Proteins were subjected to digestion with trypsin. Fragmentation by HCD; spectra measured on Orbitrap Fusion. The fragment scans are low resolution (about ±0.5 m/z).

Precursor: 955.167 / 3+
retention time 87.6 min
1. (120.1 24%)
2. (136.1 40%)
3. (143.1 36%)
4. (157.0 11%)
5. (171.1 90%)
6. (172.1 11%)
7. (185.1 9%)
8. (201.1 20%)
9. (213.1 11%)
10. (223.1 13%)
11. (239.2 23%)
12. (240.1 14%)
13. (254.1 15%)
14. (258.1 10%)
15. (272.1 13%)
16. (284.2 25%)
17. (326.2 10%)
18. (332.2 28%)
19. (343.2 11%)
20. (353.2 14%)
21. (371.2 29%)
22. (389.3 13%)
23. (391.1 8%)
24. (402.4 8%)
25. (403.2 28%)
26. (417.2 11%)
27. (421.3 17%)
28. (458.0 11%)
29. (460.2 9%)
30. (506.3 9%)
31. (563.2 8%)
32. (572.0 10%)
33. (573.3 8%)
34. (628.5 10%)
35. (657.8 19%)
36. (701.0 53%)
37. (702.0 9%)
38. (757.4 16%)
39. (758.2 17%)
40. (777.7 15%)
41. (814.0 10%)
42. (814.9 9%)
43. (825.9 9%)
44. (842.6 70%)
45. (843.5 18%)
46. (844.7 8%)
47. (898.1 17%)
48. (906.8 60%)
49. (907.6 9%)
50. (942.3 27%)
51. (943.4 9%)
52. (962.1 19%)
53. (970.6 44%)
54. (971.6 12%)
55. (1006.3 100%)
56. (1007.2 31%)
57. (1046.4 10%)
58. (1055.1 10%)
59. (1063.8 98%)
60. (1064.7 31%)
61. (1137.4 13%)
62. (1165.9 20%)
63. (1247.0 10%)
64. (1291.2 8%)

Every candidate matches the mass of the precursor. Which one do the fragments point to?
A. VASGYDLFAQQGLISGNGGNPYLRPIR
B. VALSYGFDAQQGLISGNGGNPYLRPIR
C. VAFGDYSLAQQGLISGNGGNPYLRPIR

VALSYGFDAQQGLISGNGGNPYLRPIR, listed as B.

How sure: high, 99%
Interpreted peaks: 120.1: immonium F, 136.1: immonium Y, 143.1: a2, 171.1: b2, 284.2: b3, 343.2: a4, 353.2: b4-H2O, 371.2: b4, 458.0: y7^2, 572.0: y10^2, 573.3: b6-H2O, 701.0: y13^2, 757.4: y14^2, 777.7: y22^3, 814.0: y15^2, 842.6: y16^2, 906.8: y17^2, 970.6: y18^2, 1006.3: y19^2, 1063.8: y20^2, 1137.4: y21^2, 1165.9: y22^2